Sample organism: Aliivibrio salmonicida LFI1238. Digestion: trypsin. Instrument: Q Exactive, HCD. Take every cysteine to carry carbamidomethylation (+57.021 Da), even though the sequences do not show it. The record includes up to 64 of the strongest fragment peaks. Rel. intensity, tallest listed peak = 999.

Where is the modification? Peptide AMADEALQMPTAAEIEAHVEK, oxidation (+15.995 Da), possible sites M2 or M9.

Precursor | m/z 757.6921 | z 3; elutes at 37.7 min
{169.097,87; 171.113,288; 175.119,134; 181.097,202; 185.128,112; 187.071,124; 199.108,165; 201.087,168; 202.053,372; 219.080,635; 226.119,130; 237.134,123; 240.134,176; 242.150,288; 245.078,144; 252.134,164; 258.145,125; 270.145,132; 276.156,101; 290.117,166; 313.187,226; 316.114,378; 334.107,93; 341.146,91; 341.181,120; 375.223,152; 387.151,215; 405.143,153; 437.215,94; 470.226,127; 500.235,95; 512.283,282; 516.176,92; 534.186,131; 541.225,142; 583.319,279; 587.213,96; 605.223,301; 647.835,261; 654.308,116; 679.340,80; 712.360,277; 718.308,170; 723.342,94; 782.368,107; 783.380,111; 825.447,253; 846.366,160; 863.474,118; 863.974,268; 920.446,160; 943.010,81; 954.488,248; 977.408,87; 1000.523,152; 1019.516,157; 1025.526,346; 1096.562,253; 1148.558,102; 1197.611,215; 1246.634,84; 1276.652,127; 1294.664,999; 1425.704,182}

The modification lies on M2, hence AM(+15.99)ADEALQMPTAAEIEAHVEK. A fit to b(2) at 219.080, b(6) at 605.223 and y(13) at 1425.704 is obtained with M2 and not with M9.

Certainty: 99%
Assigned peaks:
ion	m/z
y(12)	1294.664
b(2)	219.080
int(ADE)	316.114
y(9)	1025.526
b(6)	605.223
int(PT-CO)	171.113
int(LQ)	242.150
y(4)	512.283
y(5)	583.319
y(6)	712.360
y(12)++	647.835
y(7)	825.447
y(10)	1096.562
y(8)	954.488
int(ALQ)	313.187
y(11)	1197.611
int(ADEA)	387.151
int(PT-H2O)	181.097
y(13)	1425.704
b(7)	718.308
int(EA)	201.087
b(3)	290.117
int(PT)	199.108
int(PTA-H2O)	252.134
b(8)	846.366
b(4)	405.143
y(3)	375.223
int(DE)	245.078
b(6)-CH4SO	541.225
int(PTA)	270.145
b(5)	534.186
b(3)-CH4SO	226.119
y(12)-H2O	1276.652
int(PTAAE)	470.226
y(2)-H2O	258.145
int(AD)	187.071
int(HV)	237.134
int(PTAA)	341.181
b(7)-CH4SO	654.308
int(AL)	185.128
b(8)-CH4SO	782.368
y(2)	276.156
b(6)-H2O	587.213
int(EAHV)	437.215
int(M(+15.99)AD)	334.107
b(5)-H2O	516.176
b(4)-CH4SO	341.146
b(9)	977.408